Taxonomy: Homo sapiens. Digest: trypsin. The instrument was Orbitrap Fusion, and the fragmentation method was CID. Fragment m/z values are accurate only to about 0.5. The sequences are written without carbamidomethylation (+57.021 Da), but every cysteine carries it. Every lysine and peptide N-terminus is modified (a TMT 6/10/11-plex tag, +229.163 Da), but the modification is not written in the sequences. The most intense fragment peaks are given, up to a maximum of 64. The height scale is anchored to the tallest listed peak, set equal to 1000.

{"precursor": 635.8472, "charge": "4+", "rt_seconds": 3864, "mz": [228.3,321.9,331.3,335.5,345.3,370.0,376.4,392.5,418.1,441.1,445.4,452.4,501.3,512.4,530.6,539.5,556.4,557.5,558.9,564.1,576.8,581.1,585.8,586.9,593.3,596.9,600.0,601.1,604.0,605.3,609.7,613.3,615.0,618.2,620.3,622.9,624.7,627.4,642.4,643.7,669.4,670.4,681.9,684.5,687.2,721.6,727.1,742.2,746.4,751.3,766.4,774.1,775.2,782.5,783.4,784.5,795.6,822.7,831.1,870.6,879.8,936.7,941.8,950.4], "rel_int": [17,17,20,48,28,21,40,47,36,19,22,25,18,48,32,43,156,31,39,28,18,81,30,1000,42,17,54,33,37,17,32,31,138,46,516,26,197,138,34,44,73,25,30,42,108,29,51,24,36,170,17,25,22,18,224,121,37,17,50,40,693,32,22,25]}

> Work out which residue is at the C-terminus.
It is arginine (R).

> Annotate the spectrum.
345.3	y3
642.4	y6
687.2	y11++
751.3	y12++
831.1	y13++
879.8	y14++
586.9	y14+++
936.7	y15++
624.7	y15+++
331.3	b1
556.4	b3
669.4	b4
783.4	b5
581.1	y14-H2O+++ or y14-NH3+++
670.4	b4 isotope
784.5	b5 isotope

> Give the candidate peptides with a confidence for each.
1. TPQLNPCQSDGNKPTVGIR	99%

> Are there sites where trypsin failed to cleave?
There are none.